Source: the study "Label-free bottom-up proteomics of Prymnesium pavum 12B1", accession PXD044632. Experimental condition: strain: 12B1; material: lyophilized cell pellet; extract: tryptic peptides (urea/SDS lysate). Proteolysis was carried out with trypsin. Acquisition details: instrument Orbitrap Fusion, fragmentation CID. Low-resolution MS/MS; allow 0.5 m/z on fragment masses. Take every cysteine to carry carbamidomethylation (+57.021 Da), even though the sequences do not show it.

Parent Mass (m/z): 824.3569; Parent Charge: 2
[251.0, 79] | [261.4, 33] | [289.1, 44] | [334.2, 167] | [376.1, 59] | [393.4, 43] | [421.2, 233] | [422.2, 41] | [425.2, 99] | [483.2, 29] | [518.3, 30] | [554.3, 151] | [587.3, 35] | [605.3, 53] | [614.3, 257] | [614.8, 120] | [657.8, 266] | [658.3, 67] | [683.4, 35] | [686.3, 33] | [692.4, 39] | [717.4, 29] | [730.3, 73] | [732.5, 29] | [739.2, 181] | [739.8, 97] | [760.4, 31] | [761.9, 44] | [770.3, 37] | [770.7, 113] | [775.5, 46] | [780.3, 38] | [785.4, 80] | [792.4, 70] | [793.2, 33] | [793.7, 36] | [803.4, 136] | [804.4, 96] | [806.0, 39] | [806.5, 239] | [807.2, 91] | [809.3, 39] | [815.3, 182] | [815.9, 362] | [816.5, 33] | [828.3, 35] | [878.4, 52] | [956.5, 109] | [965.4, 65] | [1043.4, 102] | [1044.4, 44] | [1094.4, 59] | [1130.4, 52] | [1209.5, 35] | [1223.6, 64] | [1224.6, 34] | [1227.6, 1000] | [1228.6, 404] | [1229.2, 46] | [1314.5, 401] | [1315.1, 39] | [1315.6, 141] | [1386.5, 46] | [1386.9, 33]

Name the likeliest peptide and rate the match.
GLYSPSSEGSEEYSR
ID confidence: 99%

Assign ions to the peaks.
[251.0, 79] ? | [261.4, 33] ? | [289.1, 44] ? | [334.2, 167] b3 | [376.1, 59] ? | [393.4, 43] ? | [421.2, 233] b4 | [422.2, 41] b4 iso1 | [425.2, 99] y3 | [483.2, 29] ? | [518.3, 30] b5 | [554.3, 151] y4 | [587.3, 35] b6-H2O | [605.3, 53] b6 | [614.3, 257] y11^2 | [614.8, 120] ? | [657.8, 266] y12^2 | [658.3, 67] ? | [683.4, 35] y5 | [686.3, 33] ? | [692.4, 39] b7 | [717.4, 29] ? | [730.3, 73] ? | [732.5, 29] ? | [739.2, 181] y13^2 | [739.8, 97] ? | [760.4, 31] ? | [761.9, 44] ? | [770.3, 37] y6 | [770.7, 113] ? | [775.5, 46] ? | [780.3, 38] ? | [785.4, 80] ? | [792.4, 70] ? | [793.2, 33] ? | [793.7, 36] ? | [803.4, 136] b8-H2O | [804.4, 96] ? | [806.0, 39] ? | [806.5, 239] ? | [807.2, 91] ? | [809.3, 39] y7-H2O | [815.3, 182] ? | [815.9, 362] prec-H2O^2 | [816.5, 33] ? | [828.3, 35] ? | [878.4, 52] b9 | [956.5, 109] y8 | [965.4, 65] b10 | [1043.4, 102] y9 | [1044.4, 44] y9 iso1 | [1094.4, 59] b11 | [1130.4, 52] ? | [1209.5, 35] y11-H2O | [1223.6, 64] b12 | [1224.6, 34] b12 iso1 | [1227.6, 1000] y11 | [1228.6, 404] y11 iso1 | [1229.2, 46] ? | [1314.5, 401] y12 | [1315.1, 39] ? | [1315.6, 141] ? | [1386.5, 46] b13 | [1386.9, 33] ?

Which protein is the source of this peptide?
EF-hand domain-containing protein (AB1Y20_011060, A0AB34IPB7), residues 451 to 465.

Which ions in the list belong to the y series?
y3, y4, y5, y6, y8, y9, y11, y12 and y13.

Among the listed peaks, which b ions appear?
b3, b4, b5, b6, b7, b9, b10, b11, b12 and b13.